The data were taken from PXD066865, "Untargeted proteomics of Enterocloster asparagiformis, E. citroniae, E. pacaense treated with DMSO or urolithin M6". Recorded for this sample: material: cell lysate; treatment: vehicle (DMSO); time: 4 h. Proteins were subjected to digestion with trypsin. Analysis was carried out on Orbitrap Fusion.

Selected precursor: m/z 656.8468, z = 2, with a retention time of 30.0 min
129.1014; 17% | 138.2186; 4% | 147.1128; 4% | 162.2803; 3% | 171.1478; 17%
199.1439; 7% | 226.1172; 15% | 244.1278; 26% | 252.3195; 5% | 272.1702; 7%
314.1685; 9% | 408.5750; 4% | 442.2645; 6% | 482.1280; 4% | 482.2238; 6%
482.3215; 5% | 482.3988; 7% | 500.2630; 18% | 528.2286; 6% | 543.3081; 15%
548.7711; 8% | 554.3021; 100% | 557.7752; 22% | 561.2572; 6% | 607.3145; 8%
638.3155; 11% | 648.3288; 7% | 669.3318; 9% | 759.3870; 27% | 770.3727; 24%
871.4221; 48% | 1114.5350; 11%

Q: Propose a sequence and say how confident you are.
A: VVDKTTDPANPR
Reliability: very high

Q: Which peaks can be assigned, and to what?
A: 554.3021 y5+, 871.4221 y8+, 759.3870 b7+, 244.1278 internal DK, 770.3727 y7+, 557.7752 y10++, 500.2630 y9++, 171.1478 a2+, 543.3081 b5+, 1114.5350 y10+, 314.1685 b3+, 669.3318 y6+, 607.3145 y11++, 548.7711 y10-H2O++, 199.1439 b2+, 272.1702 y2+, 648.3288 precursor-NH3++, 442.2645 b4+

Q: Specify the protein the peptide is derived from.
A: DNA-directed RNA polymerase (rpoB, C0D8B7, [Clostridium] asparagiforme), residues 559 to 570 (shared; other genes: 1).

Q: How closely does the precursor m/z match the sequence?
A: Calc. m/z 656.8464, error +0.6 ppm.